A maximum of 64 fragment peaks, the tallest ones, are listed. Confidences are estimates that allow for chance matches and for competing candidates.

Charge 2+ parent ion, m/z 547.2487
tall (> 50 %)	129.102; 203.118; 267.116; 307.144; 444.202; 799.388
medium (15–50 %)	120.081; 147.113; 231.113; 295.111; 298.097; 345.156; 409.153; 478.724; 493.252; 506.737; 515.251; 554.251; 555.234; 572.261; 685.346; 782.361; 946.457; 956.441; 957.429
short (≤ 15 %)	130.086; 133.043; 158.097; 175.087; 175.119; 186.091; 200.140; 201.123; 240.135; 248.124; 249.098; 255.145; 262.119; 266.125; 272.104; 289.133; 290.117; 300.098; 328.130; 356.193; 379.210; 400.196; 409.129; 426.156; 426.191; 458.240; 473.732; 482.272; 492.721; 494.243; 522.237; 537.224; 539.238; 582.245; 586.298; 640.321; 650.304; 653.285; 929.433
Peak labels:
y1 +K	147.11
y2 +C[+57.0215]	307.14
y3 +H	444.20
y4 +Q	572.26
y5 +I	685.35
y6 +N	799.39
y6++	400.20
y7 +F	946.46
y7++	473.73
b2 +M[+15.9949]F	295.11
b3 +N	409.15
b4 +I	522.24
y1-H2O	129.10
y1-NH3	130.09
y2-H2O	289.13
y2-NH3	290.12
y3-H2O	426.19
y4-H2O	554.25
y4-NH3	555.23
y6-NH3	782.36
y7-NH3	929.43
b2-CH4SO	231.11
b3-CH4SO	345.16
b4-CH4SO	458.24
b5-CH4SO	586.30
a2	267.12
a4	494.24
parent-CH4SO++	515.25
internal-FN	262.12
internal-QH	266.13
internal-HC[+57.0215]	298.10
internal-NIQ	356.19
internal-IQH	379.21
internal-QHC[+57.0215]	426.16
internal-NIQH	493.25
internal-IQHC[+57.0215]	539.24
F immonium	120.08
C(cam) immonium	133.04
Likeliest peptide: M[+15.9949]FNIQHC[+57.0215]K
Est. probability: 0.99
Runners-up: -
Modified residues: oxidation on M1 and carbamidomethylation on C7
Elemental formula: C46H72N14O13S2
Theoretical neutral mass: 1092.4845 Da
Intensity explained: 74%
From protein: Alpha-1-antitrypsin (SERPINA1, P01009)
Position in protein: 250-257
Taxon: Homo sapiens

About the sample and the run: The sample was sourced from Homo sapiens. Sample conditions: clinical group: histologically normal; time: fetal; material: gut; extract: basic reversed-phase peptide fractionation; method: basic reversed-phase fractionation, LTQ Orbitrap Elite; fraction: 19. The technique used to fragment the peptides was HCD.